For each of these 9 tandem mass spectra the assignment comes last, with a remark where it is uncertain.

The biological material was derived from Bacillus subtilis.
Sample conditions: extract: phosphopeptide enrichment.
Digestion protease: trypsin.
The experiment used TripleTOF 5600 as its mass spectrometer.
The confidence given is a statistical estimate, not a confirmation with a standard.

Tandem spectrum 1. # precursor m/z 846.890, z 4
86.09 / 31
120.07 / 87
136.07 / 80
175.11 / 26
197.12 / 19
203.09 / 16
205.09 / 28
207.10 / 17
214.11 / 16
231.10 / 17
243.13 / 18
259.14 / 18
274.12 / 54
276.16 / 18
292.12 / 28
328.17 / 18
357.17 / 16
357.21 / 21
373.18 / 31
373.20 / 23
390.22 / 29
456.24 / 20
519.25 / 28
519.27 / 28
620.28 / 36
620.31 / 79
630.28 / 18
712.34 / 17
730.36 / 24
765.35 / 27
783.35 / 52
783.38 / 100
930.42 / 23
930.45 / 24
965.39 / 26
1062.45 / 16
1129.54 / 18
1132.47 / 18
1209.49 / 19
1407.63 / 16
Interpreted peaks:
* 205.09 = b2
* 259.14 = y2-NH3
* 274.12 = b3-H2O
* 276.16 = y2
* 292.12 = b3
* 357.17 = int(LEN)
* 357.21 = int(GSVL)
* 373.18 = y3-NH3
* 456.24 = int(VLEN)
* 519.25 = y4
* 620.31 = y5
* 765.35 = y6-H2O
* 783.35 = y6
* 930.42 = y7
* 1132.47 = y9
Top candidate: FGSVLENVVVDEDTREANYDDSFYTENTR [probable]

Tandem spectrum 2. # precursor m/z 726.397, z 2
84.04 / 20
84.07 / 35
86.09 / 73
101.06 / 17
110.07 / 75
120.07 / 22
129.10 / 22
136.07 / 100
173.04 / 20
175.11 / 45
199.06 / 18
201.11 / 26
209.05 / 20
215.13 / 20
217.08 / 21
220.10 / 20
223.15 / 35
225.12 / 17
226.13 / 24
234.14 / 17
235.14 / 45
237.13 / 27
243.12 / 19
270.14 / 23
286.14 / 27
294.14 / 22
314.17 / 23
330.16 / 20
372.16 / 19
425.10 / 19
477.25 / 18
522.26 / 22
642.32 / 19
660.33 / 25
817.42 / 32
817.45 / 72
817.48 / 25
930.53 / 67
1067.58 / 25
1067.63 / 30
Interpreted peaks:
* 286.14 = b3
* 522.26 = b5
* 817.45 = y7
* 930.53 = y8
* 1067.58 = y9
Top candidate: DGLVHISELALER [probable]

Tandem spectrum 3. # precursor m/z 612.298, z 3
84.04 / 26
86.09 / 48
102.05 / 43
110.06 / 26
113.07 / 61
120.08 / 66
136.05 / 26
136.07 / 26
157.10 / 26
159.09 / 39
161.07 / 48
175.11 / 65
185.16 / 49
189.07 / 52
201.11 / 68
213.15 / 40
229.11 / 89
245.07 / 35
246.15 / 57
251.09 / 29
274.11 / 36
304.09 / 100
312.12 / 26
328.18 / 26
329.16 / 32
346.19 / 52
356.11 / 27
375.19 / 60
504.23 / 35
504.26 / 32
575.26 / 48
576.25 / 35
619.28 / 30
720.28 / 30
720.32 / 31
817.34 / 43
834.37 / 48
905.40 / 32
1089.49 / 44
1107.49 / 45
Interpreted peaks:
* 246.15 = y2
* 619.28 = y5
* 720.32 = y6
* 817.34 = y7-NH3
* 834.37 = y7
* 905.40 = y8
* 1089.49 = y10-H2O
* 1107.49 = y10
Top candidate: GMDIVIVTTANTDEEAR [probable]

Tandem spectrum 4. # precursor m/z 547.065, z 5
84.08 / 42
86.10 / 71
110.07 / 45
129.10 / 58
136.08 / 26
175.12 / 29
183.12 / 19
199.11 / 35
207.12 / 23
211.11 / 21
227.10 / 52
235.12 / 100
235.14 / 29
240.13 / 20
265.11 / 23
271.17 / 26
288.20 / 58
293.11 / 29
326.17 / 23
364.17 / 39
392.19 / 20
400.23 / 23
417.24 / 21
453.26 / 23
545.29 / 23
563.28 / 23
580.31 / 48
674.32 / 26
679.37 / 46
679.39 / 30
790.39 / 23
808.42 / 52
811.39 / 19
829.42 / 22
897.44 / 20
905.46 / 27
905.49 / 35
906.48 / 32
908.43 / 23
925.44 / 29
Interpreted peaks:
* 86.10 = imm(L/I)
* 110.07 = imm(H)
* 136.08 = imm(Y)
* 175.12 = y1
* 271.17 = y2-NH3
* 288.20 = y2
* 326.17 = int(PEV)
* 400.23 = y3-NH3
* 417.24 = y3
* 563.28 = y4-NH3
* 580.31 = y4
* 679.37 = y5
* 790.39 = y6-H2O
* 808.42 = y6
* 905.46 = y7
Top candidate: LNVYRGS[+79.9663]EHPHEAQKPEVYELR [uncertain]; alternatively LNVY[+79.9663]RGSEHPHEAQKPEVYELR [outside chance]
Positional isomers that this scan does not fully resolve.

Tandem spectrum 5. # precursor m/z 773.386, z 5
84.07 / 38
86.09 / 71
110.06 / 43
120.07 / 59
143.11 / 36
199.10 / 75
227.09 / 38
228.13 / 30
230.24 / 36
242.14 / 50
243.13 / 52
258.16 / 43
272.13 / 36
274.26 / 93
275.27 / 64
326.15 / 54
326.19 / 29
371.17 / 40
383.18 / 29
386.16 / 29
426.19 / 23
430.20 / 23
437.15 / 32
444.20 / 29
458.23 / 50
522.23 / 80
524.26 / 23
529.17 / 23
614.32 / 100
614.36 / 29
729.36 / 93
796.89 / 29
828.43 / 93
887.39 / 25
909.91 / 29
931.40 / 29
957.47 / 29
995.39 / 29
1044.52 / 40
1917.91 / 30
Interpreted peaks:
* 258.16 = y2-CH4SO
* 458.23 = y4-CH4SO
* 522.23 = y4
* 529.17 = b4
* 909.91 = b16 2+
* 931.40 = b8-CH4SO
* 957.47 = y9-CH4SO
* 995.39 = b8
* 1917.91 = b17
Top candidate: M[+15.9949]DHEDTHLGKVEIAPEVIEVIAGIAASEVDGVAEM[+15.9949]R [uncertain]

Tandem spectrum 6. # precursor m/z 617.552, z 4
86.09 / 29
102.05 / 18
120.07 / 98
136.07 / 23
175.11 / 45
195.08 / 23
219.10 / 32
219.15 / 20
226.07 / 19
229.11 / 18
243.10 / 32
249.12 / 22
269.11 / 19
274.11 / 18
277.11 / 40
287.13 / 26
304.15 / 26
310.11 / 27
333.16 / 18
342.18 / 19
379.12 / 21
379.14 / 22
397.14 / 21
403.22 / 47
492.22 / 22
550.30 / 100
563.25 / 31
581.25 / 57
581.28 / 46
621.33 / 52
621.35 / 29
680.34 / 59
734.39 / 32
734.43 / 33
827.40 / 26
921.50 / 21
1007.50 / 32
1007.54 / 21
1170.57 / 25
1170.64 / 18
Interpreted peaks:
* 287.13 = y2-NH3
* 379.14 = b4-H2O
* 397.14 = b4
* 403.22 = y3
* 492.22 = b5-H2O
* 550.30 = y4
* 581.28 = b6
* 621.33 = y5
* 680.34 = b7
* 734.43 = y6
* 827.40 = b8
* 1007.50 = y9
* 1170.57 = y10
Top candidate: GHDSIAVFEVNQYSGELAFVER [probable]

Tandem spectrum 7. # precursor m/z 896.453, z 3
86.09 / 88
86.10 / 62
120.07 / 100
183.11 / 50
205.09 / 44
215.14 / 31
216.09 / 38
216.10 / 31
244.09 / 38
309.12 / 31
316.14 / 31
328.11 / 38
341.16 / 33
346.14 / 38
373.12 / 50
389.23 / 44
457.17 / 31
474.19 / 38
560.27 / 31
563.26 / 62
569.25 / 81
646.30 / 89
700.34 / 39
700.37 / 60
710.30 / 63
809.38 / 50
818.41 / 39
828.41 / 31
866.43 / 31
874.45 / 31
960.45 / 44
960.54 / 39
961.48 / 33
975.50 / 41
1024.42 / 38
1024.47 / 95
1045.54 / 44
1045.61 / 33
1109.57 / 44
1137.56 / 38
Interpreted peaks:
* 86.10 = imm(L/I)
* 341.16 = b3-H2O
* 389.23 = y3
* 560.27 = b10-H2O 2+
* 563.26 = b5
* 646.30 = b6-CH4SO
* 710.30 = b6
* 874.45 = y7
* 960.45 = b9-CH4SO
* 975.50 = y8
* 1024.47 = b9
Top candidate: RDSFGM[+15.9949]VTNLFTDVITNEELLEK [probable]

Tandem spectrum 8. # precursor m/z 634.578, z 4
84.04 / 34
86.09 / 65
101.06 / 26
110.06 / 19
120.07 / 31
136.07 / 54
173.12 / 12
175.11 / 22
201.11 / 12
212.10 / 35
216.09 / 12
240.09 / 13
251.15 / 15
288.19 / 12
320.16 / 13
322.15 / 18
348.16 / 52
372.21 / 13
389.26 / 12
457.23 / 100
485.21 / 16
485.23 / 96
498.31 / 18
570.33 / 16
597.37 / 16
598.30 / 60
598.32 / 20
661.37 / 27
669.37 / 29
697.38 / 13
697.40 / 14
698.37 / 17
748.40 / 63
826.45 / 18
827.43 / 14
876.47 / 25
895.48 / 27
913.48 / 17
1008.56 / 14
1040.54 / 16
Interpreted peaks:
* 348.16 = b3
* 389.26 = y3
* 457.23 = b8 2+
* 485.23 = b4
* 598.32 = b5
* 661.37 = y6
* 697.38 = b6
* 748.40 = y7
* 876.47 = y8
Top candidate: [-17.0265]-QVHHLVESLQQTIYQSGSQTLR [probable]

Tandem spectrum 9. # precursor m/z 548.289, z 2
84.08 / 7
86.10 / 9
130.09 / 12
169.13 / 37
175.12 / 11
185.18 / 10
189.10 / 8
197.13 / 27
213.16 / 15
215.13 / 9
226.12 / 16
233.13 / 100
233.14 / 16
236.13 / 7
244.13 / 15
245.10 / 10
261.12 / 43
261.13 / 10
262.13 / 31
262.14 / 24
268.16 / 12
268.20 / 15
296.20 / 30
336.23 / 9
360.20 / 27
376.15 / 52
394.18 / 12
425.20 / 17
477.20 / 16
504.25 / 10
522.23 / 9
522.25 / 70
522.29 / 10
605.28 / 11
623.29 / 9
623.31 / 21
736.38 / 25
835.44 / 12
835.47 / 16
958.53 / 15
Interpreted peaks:
* 84.08 = imm(K-NH3)
* 86.10 = imm(L/I)
* 130.09 = y1-NH3
* 197.13 = b2-CH4SO
* 233.13 = a2
* 244.13 = y2-H2O
* 261.12 = b2
* 262.14 = y2
* 296.20 = b3-CH4SO
* 360.20 = b3
* 376.15 = int(PYD)
* 425.20 = y3
* 477.20 = int(TPYD)
* 504.25 = y4-H2O
* 522.25 = y4
* 605.28 = y5-H2O
* 623.31 = y5
* 736.38 = y6
* 835.47 = y7
Top candidate: M[+15.9949]LVITPYDK [secure]